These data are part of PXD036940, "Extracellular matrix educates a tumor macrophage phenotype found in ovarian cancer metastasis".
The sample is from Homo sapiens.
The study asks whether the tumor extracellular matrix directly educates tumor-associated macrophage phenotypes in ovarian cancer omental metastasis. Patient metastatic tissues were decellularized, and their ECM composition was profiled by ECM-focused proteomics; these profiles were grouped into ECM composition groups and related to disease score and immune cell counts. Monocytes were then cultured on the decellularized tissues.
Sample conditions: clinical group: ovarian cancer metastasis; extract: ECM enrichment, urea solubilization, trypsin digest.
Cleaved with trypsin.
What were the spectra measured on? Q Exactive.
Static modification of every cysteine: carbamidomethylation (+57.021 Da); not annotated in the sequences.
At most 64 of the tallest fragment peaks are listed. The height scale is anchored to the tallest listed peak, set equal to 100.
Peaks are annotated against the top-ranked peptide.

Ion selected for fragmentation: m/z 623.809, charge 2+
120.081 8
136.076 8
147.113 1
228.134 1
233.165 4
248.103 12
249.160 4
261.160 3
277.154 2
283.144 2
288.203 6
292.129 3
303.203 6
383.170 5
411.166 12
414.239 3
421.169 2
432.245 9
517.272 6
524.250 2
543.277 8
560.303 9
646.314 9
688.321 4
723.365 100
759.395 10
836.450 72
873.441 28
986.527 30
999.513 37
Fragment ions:
147.113 → y1+
303.203 → y3+
432.245 → y4+
560.303 → y5+
723.365 → y6+
836.450 → y7+
999.513 → y8+
248.103 → b2+
411.166 → b3+
524.250 → b4+
414.239 → y4-H2O+
543.277 → y5-NH3+
383.170 → a3+
249.160 → internal-YI-CO
277.154 → internal-YI
292.129 → internal-YQ
421.169 → internal-YQE
120.081 → F immonium
136.076 → Y immonium
Rank 1: (carb)-GFYIYQEGVK [good, 85%]
Mods: carbamylation on the N-terminus; Calculated monoisotopic mass: 1245.6030 Da; Share of listed intensity explained: 75%; Source protein: Trifunctional enzyme subunit alpha, mitochondrial (HADHA, P40939); Protein's organism: Homo sapiens; Residues the ladder does not order: G1-F2, G8-V9